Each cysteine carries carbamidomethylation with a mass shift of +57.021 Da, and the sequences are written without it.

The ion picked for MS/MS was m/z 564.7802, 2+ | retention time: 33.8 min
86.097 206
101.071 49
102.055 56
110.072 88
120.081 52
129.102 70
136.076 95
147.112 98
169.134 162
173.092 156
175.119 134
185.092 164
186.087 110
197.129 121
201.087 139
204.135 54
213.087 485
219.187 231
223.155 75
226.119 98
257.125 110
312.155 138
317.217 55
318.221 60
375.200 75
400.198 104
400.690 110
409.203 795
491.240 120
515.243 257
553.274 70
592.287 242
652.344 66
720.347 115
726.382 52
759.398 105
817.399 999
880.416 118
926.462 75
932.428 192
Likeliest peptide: VPDPQTGQMR (confidence 99%)
Modifications: none; Formula: C46H77N15O16S; Monoisotopic mass: 1127.5393 Da; Precursor mass error: +5.8 ppm; Share of listed intensity explained: 55%; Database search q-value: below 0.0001; Neutral mass: 1127.546 Da
Fragment matches:
86.097 206 n/a
101.071 49 imm. Q
102.055 56 n/a
110.072 88 n/a
120.081 52 n/a
129.102 70 n/a
136.076 95 n/a
147.112 98 n/a
169.134 162 a(2)
173.092 156 n/a
175.119 134 y(1)
185.092 164 internal PD-CO
186.087 110 internal GQ
197.129 121 b(2)
201.087 139 n/a
204.135 54 n/a
213.087 485 internal PD
219.187 231 n/a
223.155 75 n/a
226.119 98 internal PQ
257.125 110 n/a
312.155 138 b(3)
317.217 55 n/a
318.221 60 n/a
375.200 75 n/a
400.198 104 y(7)-H2O^2+
400.690 110 y(7)-NH3^2+
409.203 795 n/a
491.240 120 y(4)
515.243 257 y(9)^2+
553.274 70 n/a
592.287 242 y(5)
652.344 66 n/a
720.347 115 y(6)
726.382 52 n/a
759.398 105 n/a
817.399 999 y(7)
880.416 118 n/a
926.462 75 n/a
932.428 192 y(8)

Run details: Taxonomy: Drosophila melanogaster. The peptides come from proteins digested with trypsin. The instrument was Q Exactive HF, and the fragmentation method was HCD.